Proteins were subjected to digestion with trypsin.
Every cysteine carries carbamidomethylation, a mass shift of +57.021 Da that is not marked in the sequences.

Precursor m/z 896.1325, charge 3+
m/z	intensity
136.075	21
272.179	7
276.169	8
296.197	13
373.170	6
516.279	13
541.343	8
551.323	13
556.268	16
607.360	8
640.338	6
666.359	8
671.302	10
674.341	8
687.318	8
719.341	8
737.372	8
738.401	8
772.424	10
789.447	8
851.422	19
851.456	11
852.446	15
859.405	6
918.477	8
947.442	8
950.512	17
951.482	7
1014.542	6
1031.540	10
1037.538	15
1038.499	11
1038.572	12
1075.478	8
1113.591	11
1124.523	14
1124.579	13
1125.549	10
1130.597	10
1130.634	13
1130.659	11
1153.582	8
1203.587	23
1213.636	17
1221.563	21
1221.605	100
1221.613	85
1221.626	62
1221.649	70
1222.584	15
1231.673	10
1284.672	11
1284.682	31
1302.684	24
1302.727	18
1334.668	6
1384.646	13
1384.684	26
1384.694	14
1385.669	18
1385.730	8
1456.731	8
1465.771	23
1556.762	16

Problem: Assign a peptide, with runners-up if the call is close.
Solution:
1) LSLLNTFNQVTAYPSSVNADYIQK (99%)

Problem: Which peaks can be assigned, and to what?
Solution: 136.075 (imm Y) | 296.197 (b3-H2O) | 541.343 (b5) | 551.323 (y4) | 719.341 (y13-H2O^2) | 737.372 (y6) | 772.424 (b7-NH3) | 789.447 (b7) | 851.422 (y7) | 950.512 (y8) | 1014.542 (b9-NH3) | 1031.540 (b9) | 1037.538 (y9) | 1113.591 (b10-NH3) | 1124.579 (y10) | 1130.634 (b10) | 1203.587 (y11-H2O) | 1213.636 (b11-H2O) | 1221.613 (y11) | 1231.673 (b11) | 1284.682 (b12-H2O) | 1302.684 (b12) | 1384.684 (y12) | 1465.771 (b13) | 1556.762 (y14)

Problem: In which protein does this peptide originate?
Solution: Sodium/potassium-transporting ATPase subunit beta-3 (D915_001356, A0A4E0S2L7), residues 90 to 113.

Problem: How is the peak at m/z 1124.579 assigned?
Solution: At m/z 1124.579: y10, corresponding to the last 10 residues (SSVNADYIQK), charge 1+.